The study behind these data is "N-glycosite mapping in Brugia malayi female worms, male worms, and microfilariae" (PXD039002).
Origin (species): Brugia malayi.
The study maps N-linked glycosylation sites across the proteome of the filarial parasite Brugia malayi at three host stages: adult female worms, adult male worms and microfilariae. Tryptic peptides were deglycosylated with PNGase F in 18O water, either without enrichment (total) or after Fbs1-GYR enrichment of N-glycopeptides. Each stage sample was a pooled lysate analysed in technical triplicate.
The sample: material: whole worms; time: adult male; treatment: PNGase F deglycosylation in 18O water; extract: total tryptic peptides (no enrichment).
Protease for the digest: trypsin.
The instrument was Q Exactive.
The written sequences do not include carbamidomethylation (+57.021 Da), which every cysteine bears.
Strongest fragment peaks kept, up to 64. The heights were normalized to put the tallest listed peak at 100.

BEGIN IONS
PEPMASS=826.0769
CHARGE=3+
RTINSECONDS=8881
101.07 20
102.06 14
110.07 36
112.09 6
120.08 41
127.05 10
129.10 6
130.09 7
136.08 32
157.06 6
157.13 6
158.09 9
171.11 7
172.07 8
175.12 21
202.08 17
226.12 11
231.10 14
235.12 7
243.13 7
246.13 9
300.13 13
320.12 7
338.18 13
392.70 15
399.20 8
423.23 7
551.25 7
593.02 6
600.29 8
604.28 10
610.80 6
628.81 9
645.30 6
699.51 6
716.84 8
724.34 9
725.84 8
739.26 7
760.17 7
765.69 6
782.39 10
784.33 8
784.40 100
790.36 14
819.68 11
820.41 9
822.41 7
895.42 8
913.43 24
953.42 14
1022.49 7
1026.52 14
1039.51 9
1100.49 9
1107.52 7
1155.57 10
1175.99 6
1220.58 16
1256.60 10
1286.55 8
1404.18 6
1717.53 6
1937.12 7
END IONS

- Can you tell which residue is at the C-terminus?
  Arginine, i.e. R.

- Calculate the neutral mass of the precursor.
  The expression (m/z − 1.00728) × 3 evaluates to 2475.209 Da.

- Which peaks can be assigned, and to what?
  175.12: y1
423.23: y3
784.40: y6
392.70: y6²⁺
913.43: y7
1026.52: y8
1155.57: y9
1256.60: y10
628.81: y10²⁺
1039.51: y18²⁺
172.07: b2
300.13: b3
399.20: b4
724.34: b7
1107.52: b11
1220.58: b12
610.80: b12²⁺
725.84: b14²⁺
782.39: b15²⁺
895.42: b17²⁺
158.09: y1-NH3
716.84: b14-H2O²⁺
820.41: parent-NH3³⁺
226.12: int(PQ)
231.10: int(TE)
235.12: int(HP)
243.13: int(EL)
101.07: Imm-Q
102.06: Imm-E
110.07: Imm-H
112.09: Imm-R-NH3
120.08: Imm-F
136.08: Imm-Y

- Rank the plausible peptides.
  1) GNQVSTHPQSAITELEPTYTFR | 0.99